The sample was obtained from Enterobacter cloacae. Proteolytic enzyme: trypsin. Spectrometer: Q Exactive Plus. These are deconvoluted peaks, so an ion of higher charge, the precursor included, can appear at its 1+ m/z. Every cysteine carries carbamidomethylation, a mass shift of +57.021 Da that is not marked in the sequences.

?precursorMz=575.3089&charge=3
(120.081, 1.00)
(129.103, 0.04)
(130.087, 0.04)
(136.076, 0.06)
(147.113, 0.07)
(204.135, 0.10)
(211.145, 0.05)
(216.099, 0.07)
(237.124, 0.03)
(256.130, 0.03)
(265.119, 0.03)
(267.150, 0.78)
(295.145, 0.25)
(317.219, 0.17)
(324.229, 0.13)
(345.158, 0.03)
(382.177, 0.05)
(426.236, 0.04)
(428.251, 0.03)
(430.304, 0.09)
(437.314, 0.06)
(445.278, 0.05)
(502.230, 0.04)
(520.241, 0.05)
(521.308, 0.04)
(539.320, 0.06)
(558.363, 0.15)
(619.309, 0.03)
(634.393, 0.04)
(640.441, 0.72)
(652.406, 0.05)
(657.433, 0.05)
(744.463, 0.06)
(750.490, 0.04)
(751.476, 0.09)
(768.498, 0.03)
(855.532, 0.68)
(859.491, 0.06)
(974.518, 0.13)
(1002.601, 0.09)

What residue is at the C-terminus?
Lysine, written K.

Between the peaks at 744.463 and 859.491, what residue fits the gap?
The step is 115.028; aspartate (D) has residue mass 115.027 and matches it.

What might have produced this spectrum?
{"YTSSVVIDDSVIQGIK": "99%"}

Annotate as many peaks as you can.
147.113 -> y1 +K, 317.219 -> y3 +GI, 445.278 -> y4 +Q, 558.363 -> y5 +I, 657.433 -> y6 +V, 744.463 -> y7 +S, 859.491 -> y8 +D, 974.518 -> y9 +D, 265.119 -> b2 +YT, 129.103 -> y1-H2O, 130.087 -> y1-NH3, 428.251 -> y4-NH3, 520.241 -> b5-H2O, 619.309 -> b6-H2O, 237.124 -> a2, 136.076 -> immonium Y

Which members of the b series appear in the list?
b2.

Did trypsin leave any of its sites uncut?
The peptide contains none.

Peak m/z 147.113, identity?
The peak at m/z 147.113 is the ion y1, which here means the last residue (K), charge 1+.